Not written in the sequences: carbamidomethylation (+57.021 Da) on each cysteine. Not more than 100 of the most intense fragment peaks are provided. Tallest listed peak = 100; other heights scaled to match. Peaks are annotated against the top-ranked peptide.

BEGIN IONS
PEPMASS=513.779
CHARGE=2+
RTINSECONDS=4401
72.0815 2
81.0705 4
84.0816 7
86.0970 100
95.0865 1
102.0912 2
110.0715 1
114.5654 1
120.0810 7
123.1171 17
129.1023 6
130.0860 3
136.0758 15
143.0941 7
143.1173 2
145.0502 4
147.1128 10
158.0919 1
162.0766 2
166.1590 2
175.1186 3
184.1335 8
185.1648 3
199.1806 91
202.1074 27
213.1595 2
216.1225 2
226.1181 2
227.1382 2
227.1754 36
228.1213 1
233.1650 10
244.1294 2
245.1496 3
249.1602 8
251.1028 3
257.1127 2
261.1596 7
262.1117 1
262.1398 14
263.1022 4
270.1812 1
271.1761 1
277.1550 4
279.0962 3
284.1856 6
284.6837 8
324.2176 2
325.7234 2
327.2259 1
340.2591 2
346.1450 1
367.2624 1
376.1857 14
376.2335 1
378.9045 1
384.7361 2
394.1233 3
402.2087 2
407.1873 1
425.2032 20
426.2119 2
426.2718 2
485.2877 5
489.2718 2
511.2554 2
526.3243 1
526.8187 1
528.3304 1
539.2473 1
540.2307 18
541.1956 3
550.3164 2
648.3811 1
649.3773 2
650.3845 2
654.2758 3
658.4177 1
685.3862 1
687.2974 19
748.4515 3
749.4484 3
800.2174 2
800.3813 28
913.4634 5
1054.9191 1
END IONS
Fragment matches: 147.1128: y1 | 262.1398: y2 | 425.2032: y3 | 540.2307: y4 | 687.2974: y5 | 800.3813: y6 | 913.4634: y7 | 227.1754: b2 | 340.2591: b3 | 129.1023: y1-H2O | 130.0860: y1-NH3 | 244.1294: y2-H2O | 199.1806: a2 | 233.1650: int. LF-CO | 251.1028: int. DY-CO | 261.1596: int. LF | 263.1022: int. FD | 279.0962: int. DY | 376.1857: int. LFD | 394.1233: int. DYD | 489.2718: int. LLFD | 539.2473: int. LFDY | 541.1956: int. FDYD | 84.0816: immonium K-NH3 | 86.0970: immonium L/I | 120.0810: immonium F | 136.0758: immonium Y
Shortlist:
- LLLFDYDK | 99%
PTMs: none; Monoisotopic mass: 1025.5433 Da; Share of listed intensity explained: 71%; Cleavages seen: 7 of 7; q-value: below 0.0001; Organism: Mus musculus; Precursor neutral mass: 1025.543 Da; Residues whose order the peaks leave open: none

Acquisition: Species sampled: Mus musculus. Sample details: strain: C57BL/6; material: jejunum enterocytes. Enzyme used for proteolysis: trypsin. MS2 fragmentation method: HCD.